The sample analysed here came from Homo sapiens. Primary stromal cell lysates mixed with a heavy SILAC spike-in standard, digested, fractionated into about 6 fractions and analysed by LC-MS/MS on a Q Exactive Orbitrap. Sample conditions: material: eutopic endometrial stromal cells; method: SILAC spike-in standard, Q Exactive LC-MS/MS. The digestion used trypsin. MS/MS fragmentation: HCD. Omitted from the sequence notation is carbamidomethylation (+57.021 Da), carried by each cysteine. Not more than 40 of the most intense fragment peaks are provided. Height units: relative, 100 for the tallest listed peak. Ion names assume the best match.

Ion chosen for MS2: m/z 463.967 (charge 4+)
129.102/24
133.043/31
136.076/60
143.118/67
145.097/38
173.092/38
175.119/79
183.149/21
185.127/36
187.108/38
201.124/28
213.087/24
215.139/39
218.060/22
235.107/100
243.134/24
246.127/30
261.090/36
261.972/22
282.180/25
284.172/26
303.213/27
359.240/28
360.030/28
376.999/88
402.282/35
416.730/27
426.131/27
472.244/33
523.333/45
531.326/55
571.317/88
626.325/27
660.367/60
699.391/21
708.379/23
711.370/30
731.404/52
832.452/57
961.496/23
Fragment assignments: 175.119 = y1, 303.213 = y2, 402.282 = y3, 531.326 = y4, 660.367 = y5, 731.404 = y6, 832.452 = y7, 416.730 = y7^2, 961.496 = y8, 261.090 = b2, 472.244 = y8-H2O^2, 133.043 = immonium C(cam)
Plausible peptides:
#1 MEDSVGCLETAEEVKR	0.99
Modifications: only the fixed ones
Elemental formula: C74H125N21O30S2
Monoisotopic mass: 1851.8343 Da
Matched intensity: 33%
Source protein: Myosin-9 (MYH9, P35579)
Taxon: Homo sapiens
Order not fixed by the main ion series: M1-E2, D3-L8